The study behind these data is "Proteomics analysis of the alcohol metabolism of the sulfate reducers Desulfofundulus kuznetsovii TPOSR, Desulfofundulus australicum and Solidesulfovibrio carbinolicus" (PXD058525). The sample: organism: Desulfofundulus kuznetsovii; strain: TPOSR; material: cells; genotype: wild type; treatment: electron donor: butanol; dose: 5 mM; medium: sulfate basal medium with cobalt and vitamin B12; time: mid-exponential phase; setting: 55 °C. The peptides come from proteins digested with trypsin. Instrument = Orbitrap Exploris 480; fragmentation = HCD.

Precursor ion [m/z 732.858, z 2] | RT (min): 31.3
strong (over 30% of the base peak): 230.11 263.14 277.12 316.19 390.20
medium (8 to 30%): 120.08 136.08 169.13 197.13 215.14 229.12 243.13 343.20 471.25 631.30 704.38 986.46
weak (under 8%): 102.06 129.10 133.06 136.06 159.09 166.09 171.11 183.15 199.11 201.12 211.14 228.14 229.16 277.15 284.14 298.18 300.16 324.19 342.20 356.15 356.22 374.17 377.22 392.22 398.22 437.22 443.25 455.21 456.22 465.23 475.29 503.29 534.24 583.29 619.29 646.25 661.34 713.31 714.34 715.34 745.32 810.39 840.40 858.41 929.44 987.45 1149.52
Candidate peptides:
1. EAMQEGVLAGYPVT [85%]
PTMs: none
Elemental formula: C64H101N15O22S
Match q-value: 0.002
Residues the ladder does not order: E1-G6, P12-T14
Peak labels: 102.06 (a1), 136.08 (immonium Y), 201.12 (y2-H2O), 298.18 (y3-H2O), 316.19 (y3), 646.25 (b6), 745.32 (b7), 840.40 (b8-H2O), 858.41 (b8), 929.44 (b9), 986.46 (b10), 1149.52 (b11)